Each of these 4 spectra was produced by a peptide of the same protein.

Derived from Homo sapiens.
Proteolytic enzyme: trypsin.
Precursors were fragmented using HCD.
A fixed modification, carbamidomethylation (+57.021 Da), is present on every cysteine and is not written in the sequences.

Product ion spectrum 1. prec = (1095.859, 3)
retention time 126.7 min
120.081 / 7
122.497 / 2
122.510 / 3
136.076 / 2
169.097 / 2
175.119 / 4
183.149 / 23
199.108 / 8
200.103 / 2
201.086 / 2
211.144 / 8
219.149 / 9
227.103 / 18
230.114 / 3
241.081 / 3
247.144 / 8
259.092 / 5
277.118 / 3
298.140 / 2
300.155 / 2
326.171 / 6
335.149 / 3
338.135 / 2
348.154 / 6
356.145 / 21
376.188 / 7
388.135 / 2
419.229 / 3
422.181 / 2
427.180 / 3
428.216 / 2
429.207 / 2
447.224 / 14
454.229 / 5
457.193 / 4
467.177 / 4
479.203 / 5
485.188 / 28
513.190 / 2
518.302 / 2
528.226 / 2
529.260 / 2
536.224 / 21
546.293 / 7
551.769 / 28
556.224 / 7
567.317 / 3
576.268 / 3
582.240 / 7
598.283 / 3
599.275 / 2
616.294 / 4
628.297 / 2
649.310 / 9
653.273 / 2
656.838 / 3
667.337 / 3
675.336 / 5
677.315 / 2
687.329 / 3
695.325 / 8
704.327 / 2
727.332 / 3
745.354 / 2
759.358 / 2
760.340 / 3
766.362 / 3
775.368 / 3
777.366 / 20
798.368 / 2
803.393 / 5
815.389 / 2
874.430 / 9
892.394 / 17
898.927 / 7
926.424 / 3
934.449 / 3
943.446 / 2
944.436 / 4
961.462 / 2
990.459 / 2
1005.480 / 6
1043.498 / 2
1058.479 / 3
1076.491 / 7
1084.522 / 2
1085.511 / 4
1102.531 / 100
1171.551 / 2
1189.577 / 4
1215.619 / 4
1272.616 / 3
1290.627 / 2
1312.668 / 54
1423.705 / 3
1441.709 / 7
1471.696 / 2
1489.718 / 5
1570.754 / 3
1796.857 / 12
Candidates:
  VFEAVEQASN[Deamidated]LTQAPEEEPIPLDQLGGSCR, near certain, 99%
Labelled peaks:
175.12,y1
335.15,y2
422.18,y3
479.20,y4
536.22,y5
649.31,y6
777.37,y7
892.39,y8
1005.48,y9
1102.53,y10
551.77,y10 2+
1215.62,y11
1312.67,y12
656.84,y12 2+
1441.71,y13
1570.75,y14
1796.86,y16
898.93,y16 2+
934.45,y17 2+
247.14,b2
376.19,b3
447.22,b4
546.29,b5
675.34,b6
803.39,b7
874.43,b8
961.46,b9
1076.49,b10
1189.58,b11
1290.63,b12
1489.72,b14
759.36,y7-H2O
760.34,y7-NH3
1084.52,y10-H2O
1085.51,y10-NH3
1423.71,y13-H2O
943.45,b9-H2O
944.44,b9-NH3
1058.48,b10-H2O
1272.62,b12-H2O
1471.70,b14-H2O
219.15,a2
419.23,a4
169.10,internal-AP
183.15,internal-PI-CO
199.11,internal-PE-CO
200.10,internal-QA
201.09,internal-EA
211.14,internal-PI
227.10,internal-PE
230.11,internal-TQ
241.08,internal-EE-H2O
259.09,internal-EE
277.12,internal-FE
298.14,internal-APE
300.16,internal-EAV
326.17,internal-PLD
338.14,internal-PEE-H2O
348.15,internal-FEA
356.15,internal-PEE
388.14,internal-EEE
427.18,internal-APEE
428.22,internal-AVEQ
454.23,internal-PLDQ
485.19,internal-PEEE
567.32,internal-PLDQL
582.24,internal-PEEEP
695.33,internal-PEEEPI
120.08,imm(F)

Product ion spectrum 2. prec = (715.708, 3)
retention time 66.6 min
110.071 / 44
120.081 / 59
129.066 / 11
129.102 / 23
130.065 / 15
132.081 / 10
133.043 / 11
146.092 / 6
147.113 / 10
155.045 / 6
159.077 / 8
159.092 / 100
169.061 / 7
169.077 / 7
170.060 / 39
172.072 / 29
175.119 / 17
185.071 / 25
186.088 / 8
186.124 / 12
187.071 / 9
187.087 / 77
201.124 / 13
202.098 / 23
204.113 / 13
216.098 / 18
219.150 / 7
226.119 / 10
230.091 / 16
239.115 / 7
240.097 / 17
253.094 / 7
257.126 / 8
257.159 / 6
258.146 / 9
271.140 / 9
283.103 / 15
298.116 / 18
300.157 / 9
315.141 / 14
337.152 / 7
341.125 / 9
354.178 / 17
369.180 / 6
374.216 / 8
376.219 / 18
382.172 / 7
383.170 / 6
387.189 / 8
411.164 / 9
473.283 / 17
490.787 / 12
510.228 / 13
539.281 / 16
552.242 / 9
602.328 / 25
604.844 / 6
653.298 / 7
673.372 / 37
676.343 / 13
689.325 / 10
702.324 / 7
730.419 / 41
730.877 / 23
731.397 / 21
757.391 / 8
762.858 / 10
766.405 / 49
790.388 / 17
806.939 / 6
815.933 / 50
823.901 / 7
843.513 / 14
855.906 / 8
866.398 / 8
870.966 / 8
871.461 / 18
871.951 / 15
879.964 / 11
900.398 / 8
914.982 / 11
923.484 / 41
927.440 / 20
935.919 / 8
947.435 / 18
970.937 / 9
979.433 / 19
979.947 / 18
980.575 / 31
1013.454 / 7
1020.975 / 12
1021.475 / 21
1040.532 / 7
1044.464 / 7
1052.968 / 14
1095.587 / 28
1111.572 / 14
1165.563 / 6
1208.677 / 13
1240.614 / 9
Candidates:
  AN[Deamidated]LSQVADHLDHIKEVAGAR, very likely, 95%
Labelled peaks:
175.12,y1
374.22,y4
473.28,y5
602.33,y6
730.42,y7
843.51,y8
980.58,y9
490.79,y9 2+
1095.59,y10
1208.68,y11
604.84,y11 2+
673.37,y12 2+
730.88,y13 2+
766.41,y14 2+
815.93,y15 2+
879.96,y16 2+
923.48,y17 2+
187.07,b2
300.16,b3
387.19,b4
1165.56,b11
757.39,y14-H2O 2+
806.94,y15-H2O 2+
870.97,y16-H2O 2+
871.46,y16-NH3 2+
914.98,y17-NH3 2+
169.06,b2-H2O
369.18,b4-H2O
159.08,a2
110.07,imm(H)

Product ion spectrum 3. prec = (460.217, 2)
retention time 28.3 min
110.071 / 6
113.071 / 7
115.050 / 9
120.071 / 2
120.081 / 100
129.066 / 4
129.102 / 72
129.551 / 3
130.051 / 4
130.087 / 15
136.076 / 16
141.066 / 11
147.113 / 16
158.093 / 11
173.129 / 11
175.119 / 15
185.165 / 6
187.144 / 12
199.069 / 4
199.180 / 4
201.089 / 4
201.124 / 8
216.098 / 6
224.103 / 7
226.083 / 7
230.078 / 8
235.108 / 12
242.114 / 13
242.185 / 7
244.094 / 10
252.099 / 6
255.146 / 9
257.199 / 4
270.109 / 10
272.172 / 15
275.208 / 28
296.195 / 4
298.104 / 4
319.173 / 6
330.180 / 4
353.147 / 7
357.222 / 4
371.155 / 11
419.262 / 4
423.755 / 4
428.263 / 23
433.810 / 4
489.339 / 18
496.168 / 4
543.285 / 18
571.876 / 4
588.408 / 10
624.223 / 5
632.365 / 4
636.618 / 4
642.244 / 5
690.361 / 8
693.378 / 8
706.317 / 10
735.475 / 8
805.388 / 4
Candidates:
  GGDFDGVPR, near certain, 99%
Labelled peaks:
175.12,y1
272.17,y2
428.26,y4
543.29,y5
690.36,y6
805.39,y7
115.05,b2
230.08,b3
158.09,y1-NH3
255.15,y2-NH3
120.08,imm(F)

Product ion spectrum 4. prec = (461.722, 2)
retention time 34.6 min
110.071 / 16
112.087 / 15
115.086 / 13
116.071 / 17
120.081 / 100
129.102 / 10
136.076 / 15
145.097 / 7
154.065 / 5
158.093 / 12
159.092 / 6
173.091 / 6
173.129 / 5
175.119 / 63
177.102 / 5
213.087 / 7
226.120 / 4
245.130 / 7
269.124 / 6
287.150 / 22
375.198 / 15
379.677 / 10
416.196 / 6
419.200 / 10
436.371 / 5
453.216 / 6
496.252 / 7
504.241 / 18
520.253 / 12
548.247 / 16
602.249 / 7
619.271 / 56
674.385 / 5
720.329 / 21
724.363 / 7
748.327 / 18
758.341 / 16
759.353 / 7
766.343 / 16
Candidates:
  FRDEAER, very likely, 95%
Labelled peaks:
175.12,y1
375.20,y3
504.24,y4
419.20,b3
548.25,b4
748.33,b6
158.09,y1-NH3
758.34,y6-NH3
379.68,y6-NH3 2+
287.15,b2-NH3
602.25,b5-NH3
520.25,a4
720.33,a6
112.09,imm(R-NH3)
120.08,imm(F)

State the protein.
Dipeptidase 1 (DPEP1, P16444).

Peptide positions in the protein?
FRDEAER (19-25), ANLSQVADHLDHIKEVAGAR (278-297), GGDFDGVPR (302-310), VFEAVEQASNLTQAPEEEPIPLDQLGGSCR (349-378).

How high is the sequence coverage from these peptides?
66 of 411 residues (16%).